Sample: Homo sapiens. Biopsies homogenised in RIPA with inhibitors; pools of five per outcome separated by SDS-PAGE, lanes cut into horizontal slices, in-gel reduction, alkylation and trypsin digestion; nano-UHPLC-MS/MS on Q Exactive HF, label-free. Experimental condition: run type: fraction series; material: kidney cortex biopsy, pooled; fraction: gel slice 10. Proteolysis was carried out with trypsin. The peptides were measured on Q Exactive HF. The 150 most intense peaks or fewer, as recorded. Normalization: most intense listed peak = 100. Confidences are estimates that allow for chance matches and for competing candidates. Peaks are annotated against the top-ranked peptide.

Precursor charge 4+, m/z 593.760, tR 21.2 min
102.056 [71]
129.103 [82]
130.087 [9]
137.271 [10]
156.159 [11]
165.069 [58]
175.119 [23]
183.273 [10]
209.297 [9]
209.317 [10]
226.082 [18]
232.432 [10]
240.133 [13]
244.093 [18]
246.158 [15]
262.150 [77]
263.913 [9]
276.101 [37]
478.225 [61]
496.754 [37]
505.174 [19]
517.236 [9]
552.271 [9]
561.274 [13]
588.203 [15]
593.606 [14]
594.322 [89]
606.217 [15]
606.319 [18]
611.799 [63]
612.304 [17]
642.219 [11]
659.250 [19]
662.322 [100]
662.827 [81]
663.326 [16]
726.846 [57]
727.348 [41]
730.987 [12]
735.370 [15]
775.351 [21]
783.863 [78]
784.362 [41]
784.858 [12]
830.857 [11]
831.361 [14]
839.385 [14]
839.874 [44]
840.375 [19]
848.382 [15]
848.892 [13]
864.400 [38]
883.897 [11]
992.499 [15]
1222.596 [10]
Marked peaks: 175.119 y(1) +R, 262.150 y(2) +S, 478.225 y(4) +SE, 606.319 y(5) +K, 735.370 y(6) +E, 864.400 y(7) +E, 992.499 y(8) +K, 496.754 y(8)++, 561.274 y(9)++ +E, 1222.596 y(10) +T, 611.799 y(10)++, 662.322 y(11)++ +T, 726.846 y(12)++ +E, 783.863 y(13)++ +N, 848.382 y(14)++ +E, 883.897 y(15)++ +A, 276.101 b(2) +M(+15.99)Q, 505.174 b(4) +ND, 606.217 b(5) +T, 552.271 y(9)-H2O++, 775.351 y(13)-NH3++, 839.385 y(14)-H2O++, 839.874 y(14)-NH3++, 588.203 b(5)-H2O, 659.250 b(6)-H2O, 226.082 internal EN-H2O, 244.093 internal EN, 102.056 immonium E, 612.304 y(10)++ 13C, 662.827 y(11)++ 13C, 663.326 y(11)++ 13C2, 727.348 y(12)++ 13C, 784.362 y(13)++ 13C, 784.858 y(13)++ 13C2, 840.375 y(14)-NH3++ 13C
Call: M(+15.99)QNDTAENETTEKEEKSESR (confident)
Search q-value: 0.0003
Source protein: Caldesmon (CALD1, Q05682)
Protein positions: 137-156
Protein's organism: Homo sapiens
Neutral mass: 2371.011 Da